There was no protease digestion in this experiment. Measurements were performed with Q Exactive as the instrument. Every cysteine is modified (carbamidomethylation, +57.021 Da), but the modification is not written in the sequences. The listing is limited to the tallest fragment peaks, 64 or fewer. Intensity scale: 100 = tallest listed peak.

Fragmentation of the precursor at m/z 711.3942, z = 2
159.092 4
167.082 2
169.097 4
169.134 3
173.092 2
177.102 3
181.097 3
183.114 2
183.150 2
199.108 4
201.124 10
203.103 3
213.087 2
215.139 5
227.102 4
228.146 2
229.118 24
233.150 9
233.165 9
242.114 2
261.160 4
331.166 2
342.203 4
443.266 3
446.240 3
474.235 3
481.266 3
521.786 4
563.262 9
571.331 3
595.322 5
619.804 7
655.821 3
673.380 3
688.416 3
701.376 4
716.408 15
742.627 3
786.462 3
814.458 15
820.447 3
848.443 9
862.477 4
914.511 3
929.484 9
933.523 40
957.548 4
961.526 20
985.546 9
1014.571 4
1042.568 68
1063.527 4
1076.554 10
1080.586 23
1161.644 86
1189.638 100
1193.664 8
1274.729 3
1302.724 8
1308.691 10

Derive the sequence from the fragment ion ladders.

The precursor is at m/z 711.3942, its charge is 2+, and its neutral mass is 1420.774 Da.

For the y series, read from the C-terminus and start from water plus a proton (19.018):
y2 233.150: +214.132 = a gap consistent with L/I + T
y 862.477: +629.327 = an unread stretch
y 933.523: +71.046 = A
y 1080.586: +147.063 = F
y 1193.664: +113.078 = L/I
y 1308.691: +115.027 = D
From the last y ion to the intact peptide (MH+): 113.09 = L/I

Here is the b series, read from the N-terminus and starting from a proton (1.007):
b2 229.118: +228.111 = a gap consistent with D + L/I, or E + V, or M + P
b3 342.203: +113.085 = L/I
b 716.408: +374.205 = an unread stretch
b 914.511: +198.103 = a gap consistent with P + T
b 985.546: +71.035 = A
b 1042.568: +57.022 = G
b 1189.638: +147.070 = F
b 1302.724: +113.086 = L/I
Last b ion to MH+ minus water: 101.05 = T

Between the cleavages of b 716.408 and y 862.477, by the precursor mass: 156.10 = R

Partial sequence: LDLFAR{198.103}AGFLT. Mass does not tell L from I, so L stands for either.

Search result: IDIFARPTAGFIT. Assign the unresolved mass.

198.103 Da is PT, whose residues add up to 198.100.
The whole peptide comes to 1420.771 Da, against 1420.774 measured.

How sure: near certain
Fragment matches: y2 = 233.150 | y8 = 862.477 | y9 = 933.523 | y10 = 1080.586 | y11 = 1193.664 | y12 = 1308.691 | b2 = 229.118 | b3 = 342.203 | b6 = 716.408 | b8 = 914.511 | b9 = 985.546 | b10 = 1042.568 | b10^2 = 521.786 | b11 = 1189.638 | b11^2 = 595.322 | b12 = 1302.724 | y2-H2O = 215.139 | a2 = 201.124 | a6 = 688.416 | a9 = 957.548 | a10 = 1014.571 | a11 = 1161.644 | a12 = 1274.729 | int. TA = 173.092 | int. PT-H2O = 181.097 | int. PT = 199.108 | int. AR = 228.146 | int. IF-CO = 233.165 | int. IF = 261.160 | int. PTAGF = 474.235